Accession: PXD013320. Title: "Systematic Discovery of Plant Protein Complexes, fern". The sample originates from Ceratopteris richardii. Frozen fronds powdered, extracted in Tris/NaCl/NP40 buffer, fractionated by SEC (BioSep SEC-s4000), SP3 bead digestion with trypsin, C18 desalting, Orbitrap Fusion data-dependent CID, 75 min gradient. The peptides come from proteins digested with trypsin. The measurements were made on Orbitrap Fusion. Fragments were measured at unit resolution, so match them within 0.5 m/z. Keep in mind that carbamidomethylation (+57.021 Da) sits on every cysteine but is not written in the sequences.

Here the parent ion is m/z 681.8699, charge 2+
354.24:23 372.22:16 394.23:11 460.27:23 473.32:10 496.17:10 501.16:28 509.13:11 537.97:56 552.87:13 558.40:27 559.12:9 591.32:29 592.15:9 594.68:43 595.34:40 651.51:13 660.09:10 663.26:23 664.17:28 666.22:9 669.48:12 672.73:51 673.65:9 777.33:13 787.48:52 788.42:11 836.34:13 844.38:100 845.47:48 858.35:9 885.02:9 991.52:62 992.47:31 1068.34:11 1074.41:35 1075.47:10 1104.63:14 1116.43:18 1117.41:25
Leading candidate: EEIFGPVMSLLK (almost certain)
Modified residues: none
Calculated monoisotopic mass: 1361.7265 Da
Precursor error: -0.9 ppm
Share of listed intensity explained: 52%
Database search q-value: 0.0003
Protein: Aldehyde dehydrogenase domain-containing protein (KP509_24G037400, A0A8T2RTV5)
Protein positions: 401-412
Organism: Ceratopteris richardii
Neutral mass: 1361.725 Da
Order taken from the database: P6-V7, S9-K12
Marked peaks:
354.24 23 ?
372.22 16 b3
394.23 11 y7++
460.27 23 y4
473.32 10 ?
496.17 10 y9++
501.16 28 b4-H2O
509.13 11 ?
537.97 56 ?
552.87 13 y10++
558.40 27 ?
559.12 9 ?
591.32 29 y5
592.15 9 y5 iso1
594.68 43 ?
595.34 40 ?
651.51 13 ?
660.09 10 ?
663.26 23 ?
664.17 28 ?
666.22 9 ?
669.48 12 ?
672.73 51 p-H2O++
673.65 9 ?
777.33 13 ?
787.48 52 y7
788.42 11 y7 iso1
836.34 13 ?
844.38 100 y8
845.47 48 y8 iso1
858.35 9 ?
885.02 9 ?
991.52 62 y9
992.47 31 y9 iso1
1068.34 11 ?
1074.41 35 ?
1075.47 10 ?
1104.63 14 y10
1116.43 18 ?
1117.41 25 ?